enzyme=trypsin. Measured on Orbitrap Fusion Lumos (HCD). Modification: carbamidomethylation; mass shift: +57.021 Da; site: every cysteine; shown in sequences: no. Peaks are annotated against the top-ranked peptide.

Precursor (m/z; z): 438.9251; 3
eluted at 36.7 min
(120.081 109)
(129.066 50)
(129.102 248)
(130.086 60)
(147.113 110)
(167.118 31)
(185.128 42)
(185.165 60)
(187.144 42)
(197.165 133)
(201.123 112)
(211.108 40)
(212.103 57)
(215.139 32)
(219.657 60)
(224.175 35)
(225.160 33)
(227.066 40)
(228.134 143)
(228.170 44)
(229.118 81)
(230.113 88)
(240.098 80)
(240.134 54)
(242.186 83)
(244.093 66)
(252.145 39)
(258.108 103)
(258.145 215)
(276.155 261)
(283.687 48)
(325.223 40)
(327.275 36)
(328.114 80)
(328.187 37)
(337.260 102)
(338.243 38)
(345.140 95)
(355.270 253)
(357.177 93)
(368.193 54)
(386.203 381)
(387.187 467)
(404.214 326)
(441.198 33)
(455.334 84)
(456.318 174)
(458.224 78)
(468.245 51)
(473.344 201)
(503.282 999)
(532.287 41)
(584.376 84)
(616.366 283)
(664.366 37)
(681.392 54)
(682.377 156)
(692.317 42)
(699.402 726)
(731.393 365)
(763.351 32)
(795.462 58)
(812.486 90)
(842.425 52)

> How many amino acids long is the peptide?
The peptide is 11 residues long.

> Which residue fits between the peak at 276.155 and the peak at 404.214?
The observed gap, 128.059, agrees with the residue mass of glutamine (Q), 128.059.

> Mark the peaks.
147.113 [y1 +K] | 276.155 [y2 +E] | 404.214 [y3 +Q] | 503.282 [y4 +V] | 252.145 [y4 2+] | 616.366 [y5 +L] | 731.393 [y6 +D] | 242.186 [b2 +KL] | 355.270 [b3 +L] | 456.318 [b4 +T] | 584.376 [b5 +Q] | 699.402 [b6 +D] | 812.486 [b7 +L] | 129.102 [y1-H2O] | 130.086 [y1-NH3] | 258.145 [y2-H2O] | 386.203 [y3-H2O] | 387.187 [y3-NH3] | 842.425 [y7-NH3] | 224.175 [b2-H2O] | 225.160 [b2-NH3] | 337.260 [b3-H2O] | 338.243 [b3-NH3] | 219.657 [b4-H2O 2+] | 283.687 [b5-H2O 2+] | 681.392 [b6-H2O] | 682.377 [b6-NH3] | 795.462 [b7-NH3] | 327.275 [a3] | 187.144 [int. LT-CO] | 201.123 [int. DL-CO] | 212.103 [int. TQ-H2O] | 215.139 [int. LT] | 228.134 [int. VQ] | 229.118 [int. DL] | 230.113 [int. TQ] | 240.098 [int. QE-H2O] | 244.093 [int. QD] | 258.108 [int. QE] | 328.187 [int. DLV] | 345.140 [int. TQD] | 357.177 [int. QDL] | 458.224 [int. LTQD]

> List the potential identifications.
KLLTQDLVQEK - fairly high; KLITQDLVQEK - very low

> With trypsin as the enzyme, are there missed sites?
The count is 1, after K1.